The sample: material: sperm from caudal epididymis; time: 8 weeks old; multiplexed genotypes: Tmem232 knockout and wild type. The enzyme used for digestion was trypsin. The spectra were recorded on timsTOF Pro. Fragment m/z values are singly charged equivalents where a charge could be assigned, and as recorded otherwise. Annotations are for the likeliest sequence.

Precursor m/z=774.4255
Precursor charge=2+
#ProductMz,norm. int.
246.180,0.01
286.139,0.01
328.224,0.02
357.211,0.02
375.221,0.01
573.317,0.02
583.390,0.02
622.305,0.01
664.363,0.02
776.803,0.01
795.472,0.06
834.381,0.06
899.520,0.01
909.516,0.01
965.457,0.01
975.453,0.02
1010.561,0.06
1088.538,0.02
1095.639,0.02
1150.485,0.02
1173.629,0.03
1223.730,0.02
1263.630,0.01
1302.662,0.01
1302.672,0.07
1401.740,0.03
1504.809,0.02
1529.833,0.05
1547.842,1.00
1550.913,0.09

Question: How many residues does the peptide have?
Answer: Residues: 13.

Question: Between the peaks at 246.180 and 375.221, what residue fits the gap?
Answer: The spacing comes out at 129.041. That corresponds to glutamate (E), residue mass 129.043.

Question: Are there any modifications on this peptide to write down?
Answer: Negative.

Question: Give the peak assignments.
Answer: 246.180 (y2 +VK) | 375.221 (y3 +E) | 965.457 (y8) | 328.224 (b3 +TLI) | 583.390 (b5 +VR) | 795.472 (b7 +PD) | 909.516 (b8 +N) | 1010.561 (b9 +T) | 1173.629 (b10 +Y) | 1302.672 (b11 +E) | 1401.740 (b12 +V) | 357.211 (y3-H2O) | 622.305 (y5-NH3) | 1547.842 (parent)

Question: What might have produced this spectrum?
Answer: {"TLIVRPDNTYEVK": "high"}